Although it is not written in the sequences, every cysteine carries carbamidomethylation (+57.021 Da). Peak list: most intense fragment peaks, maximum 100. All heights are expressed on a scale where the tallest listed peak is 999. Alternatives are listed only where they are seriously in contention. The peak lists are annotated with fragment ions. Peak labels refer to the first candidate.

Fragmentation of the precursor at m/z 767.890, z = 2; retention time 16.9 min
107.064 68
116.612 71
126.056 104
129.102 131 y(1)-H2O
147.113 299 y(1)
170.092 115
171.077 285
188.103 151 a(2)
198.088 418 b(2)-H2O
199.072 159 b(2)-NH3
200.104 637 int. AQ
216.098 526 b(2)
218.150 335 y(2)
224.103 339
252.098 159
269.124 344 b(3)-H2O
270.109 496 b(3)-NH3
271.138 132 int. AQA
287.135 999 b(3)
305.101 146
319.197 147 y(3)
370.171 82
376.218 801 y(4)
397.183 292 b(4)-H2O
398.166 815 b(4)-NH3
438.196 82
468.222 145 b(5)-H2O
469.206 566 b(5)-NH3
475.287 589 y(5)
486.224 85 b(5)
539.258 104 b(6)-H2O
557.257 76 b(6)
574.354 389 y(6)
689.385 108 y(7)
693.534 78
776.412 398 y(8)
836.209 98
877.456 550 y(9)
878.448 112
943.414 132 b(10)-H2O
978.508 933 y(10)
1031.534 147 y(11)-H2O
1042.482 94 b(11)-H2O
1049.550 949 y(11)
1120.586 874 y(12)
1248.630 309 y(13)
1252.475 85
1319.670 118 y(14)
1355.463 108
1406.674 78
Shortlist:
#1 QSAQAATTSDVVGTAK (confidence 0.99)
Calculated monoisotopic mass: 1533.7635 Da | Bond coverage: 14 of 15 | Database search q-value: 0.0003 | Measured neutral mass: 1533.765 Da

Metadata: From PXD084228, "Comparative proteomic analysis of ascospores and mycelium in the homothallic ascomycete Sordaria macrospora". Taxon: Sordaria macrospora. Sample conditions: genotype: wild type; medium: SWG medium. The peptides come from proteins digested with trypsin. Precursors were fragmented using HCD; instrument: Q Exactive HF.